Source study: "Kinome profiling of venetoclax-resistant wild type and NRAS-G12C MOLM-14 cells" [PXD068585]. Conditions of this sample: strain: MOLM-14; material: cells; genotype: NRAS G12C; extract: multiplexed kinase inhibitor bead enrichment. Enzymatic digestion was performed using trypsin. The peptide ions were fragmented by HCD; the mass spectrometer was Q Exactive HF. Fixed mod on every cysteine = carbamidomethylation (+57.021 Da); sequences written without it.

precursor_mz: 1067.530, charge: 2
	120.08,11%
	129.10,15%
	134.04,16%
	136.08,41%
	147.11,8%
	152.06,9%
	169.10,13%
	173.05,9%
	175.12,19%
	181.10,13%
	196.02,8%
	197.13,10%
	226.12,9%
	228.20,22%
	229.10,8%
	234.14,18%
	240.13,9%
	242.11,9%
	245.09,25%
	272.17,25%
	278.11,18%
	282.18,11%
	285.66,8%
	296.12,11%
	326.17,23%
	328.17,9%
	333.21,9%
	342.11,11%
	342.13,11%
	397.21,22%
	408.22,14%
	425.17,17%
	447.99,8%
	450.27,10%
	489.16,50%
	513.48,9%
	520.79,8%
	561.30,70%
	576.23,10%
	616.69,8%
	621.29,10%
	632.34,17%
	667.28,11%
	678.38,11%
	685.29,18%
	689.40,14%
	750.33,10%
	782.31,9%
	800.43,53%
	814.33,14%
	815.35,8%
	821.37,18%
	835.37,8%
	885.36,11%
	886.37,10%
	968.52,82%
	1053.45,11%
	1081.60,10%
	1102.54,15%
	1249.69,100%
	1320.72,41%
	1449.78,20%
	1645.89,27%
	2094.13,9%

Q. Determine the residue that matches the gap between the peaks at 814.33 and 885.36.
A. Spacing 71.03 -> alanine (A), residue mass 71.04.

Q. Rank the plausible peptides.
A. M(+15.99)PDEPVEAPALPAPAAPMVSK
Certainty: 0.99

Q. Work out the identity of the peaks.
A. [(1249.69, "y13"), (968.52, "y10"), (561.30, "y5"), (800.43, "y8"), (489.16, "b4"), (1320.72, "y14"), (1645.89, "y17"), (245.09, "b2"), (326.17, "EPV internal"), (397.21, "PVEA internal"), (1449.78, "y15"), (821.37, "b8-CH4SO"), (685.29, "b6"), (234.14, "y2"), (632.34, "y6"), (425.17, "b4-CH4SO"), (129.10, "y1-H2O"), (1102.54, "b11-CH4SO"), (408.22, "PAPAA internal"), (814.33, "b7"), (169.10, "AP internal"), (181.10, "b2-CH4SO"), (885.36, "b8"), (282.18, "PAL internal"), (296.12, "b3-CH4SO"), (342.11, "b3-H2O"), (667.28, "b6-H2O"), (1053.45, "b10"), (342.13, "PDE internal"), (197.13, "PV internal"), (621.29, "b6-CH4SO"), (1081.60, "y11"), (750.33, "b7-CH4SO"), (450.27, "PALPA internal"), (240.13, "APA internal"), (333.21, "y3"), (328.17, "PMV internal"), (147.11, "y1"), (229.10, "PM internal")]